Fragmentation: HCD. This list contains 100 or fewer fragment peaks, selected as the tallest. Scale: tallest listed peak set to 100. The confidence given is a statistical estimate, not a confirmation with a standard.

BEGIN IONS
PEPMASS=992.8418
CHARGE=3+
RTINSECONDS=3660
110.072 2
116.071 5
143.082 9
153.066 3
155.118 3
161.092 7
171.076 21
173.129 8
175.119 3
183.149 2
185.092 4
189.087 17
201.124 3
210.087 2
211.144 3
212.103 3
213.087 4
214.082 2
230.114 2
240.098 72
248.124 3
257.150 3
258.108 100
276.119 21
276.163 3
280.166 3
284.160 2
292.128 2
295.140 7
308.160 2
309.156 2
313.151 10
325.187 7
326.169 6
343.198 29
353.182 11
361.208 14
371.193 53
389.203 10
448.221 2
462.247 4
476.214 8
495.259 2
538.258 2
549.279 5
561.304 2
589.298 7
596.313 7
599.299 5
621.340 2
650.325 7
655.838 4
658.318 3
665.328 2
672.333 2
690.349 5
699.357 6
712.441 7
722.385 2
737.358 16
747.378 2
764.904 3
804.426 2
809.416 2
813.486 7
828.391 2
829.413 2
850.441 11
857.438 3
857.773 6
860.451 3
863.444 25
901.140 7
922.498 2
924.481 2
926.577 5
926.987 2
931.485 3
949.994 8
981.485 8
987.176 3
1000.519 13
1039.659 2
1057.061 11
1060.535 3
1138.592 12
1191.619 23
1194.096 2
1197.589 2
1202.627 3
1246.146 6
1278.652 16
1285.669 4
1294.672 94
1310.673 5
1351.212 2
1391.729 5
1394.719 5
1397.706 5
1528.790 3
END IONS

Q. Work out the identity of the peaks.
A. {"y1": 175.119, "y2": 276.163, "y3": 462.247, "y4": 549.279, "y5": 650.325, "y6": 737.358, "y7": 850.441, "y8": 981.485, "y10": 1191.619, "y10++": 596.313, "y11": 1278.652, "y12": 1391.729, "y13": 1528.790, "y13++": 764.904, "y17++": 949.994, "y18++": 1000.519, "y19++": 1057.061, "y20++": 1138.592, "y21++": 1202.627, "y22++": 1246.146, "y23++": 1294.672, "y24++": 1351.212, "y24+++": 901.140, "y25++": 1394.719, "b2": 189.087, "b3": 276.119, "b4": 389.203, "y23-H2O++": 1285.669, "b2-H2O": 171.076, "b3-H2O": 258.108, "b4-H2O": 371.193, "b10-H2O": 1060.535, "a2": 161.092, "a3": 248.124, "a4": 361.208, "precursor-NH3+++": 987.176, "internal SL-CO": 173.129, "internal LP-CO": 183.149, "internal PS": 185.092, "internal SL": 201.124, "internal LP": 211.144, "internal QY": 292.128, "internal PSQ-H2O": 295.140, "internal PSQ": 313.151, "internal TGLA": 343.198, "internal PSQY": 476.214, "internal PSQYI": 589.298, "internal PSQYIT": 690.349, "immonium H": 110.072}

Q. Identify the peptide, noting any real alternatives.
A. STSLPSQYITGLAEHLSPLMLSTSWTR
Assignment confidence: confident